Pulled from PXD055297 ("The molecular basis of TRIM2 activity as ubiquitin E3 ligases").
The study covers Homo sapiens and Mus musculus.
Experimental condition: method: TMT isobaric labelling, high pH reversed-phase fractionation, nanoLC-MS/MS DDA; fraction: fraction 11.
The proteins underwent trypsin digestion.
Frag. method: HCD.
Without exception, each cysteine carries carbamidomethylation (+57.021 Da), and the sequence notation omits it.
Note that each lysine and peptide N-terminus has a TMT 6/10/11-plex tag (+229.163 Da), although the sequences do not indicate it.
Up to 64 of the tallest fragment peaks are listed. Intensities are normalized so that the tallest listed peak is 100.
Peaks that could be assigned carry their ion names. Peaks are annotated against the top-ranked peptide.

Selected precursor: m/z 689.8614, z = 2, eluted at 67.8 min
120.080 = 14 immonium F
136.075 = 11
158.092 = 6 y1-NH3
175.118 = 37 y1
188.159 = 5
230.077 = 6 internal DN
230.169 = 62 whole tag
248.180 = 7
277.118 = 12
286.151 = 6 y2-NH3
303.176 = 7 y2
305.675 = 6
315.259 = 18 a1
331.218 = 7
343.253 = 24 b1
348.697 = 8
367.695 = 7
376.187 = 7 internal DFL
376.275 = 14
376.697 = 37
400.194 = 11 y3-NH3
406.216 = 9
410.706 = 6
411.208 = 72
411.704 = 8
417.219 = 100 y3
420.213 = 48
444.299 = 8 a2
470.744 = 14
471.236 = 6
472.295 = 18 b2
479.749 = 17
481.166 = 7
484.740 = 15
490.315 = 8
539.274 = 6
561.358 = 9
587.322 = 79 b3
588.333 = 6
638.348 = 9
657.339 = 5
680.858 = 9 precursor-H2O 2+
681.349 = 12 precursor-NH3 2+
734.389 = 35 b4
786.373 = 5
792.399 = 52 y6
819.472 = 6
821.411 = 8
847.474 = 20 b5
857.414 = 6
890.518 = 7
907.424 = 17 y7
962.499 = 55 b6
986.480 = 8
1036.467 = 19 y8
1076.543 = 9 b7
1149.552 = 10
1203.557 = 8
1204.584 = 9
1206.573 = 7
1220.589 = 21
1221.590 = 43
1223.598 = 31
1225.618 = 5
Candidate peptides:
1. LEDFLDNQR	0.99
Formula: C57[13C]4H96N15[15N]O20
Monoisotopic mass: 1377.7091 Da
Matched intensity: 54%
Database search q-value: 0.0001
Precursor neutral mass: 1377.708 Da
Residues whose order the peaks leave open: none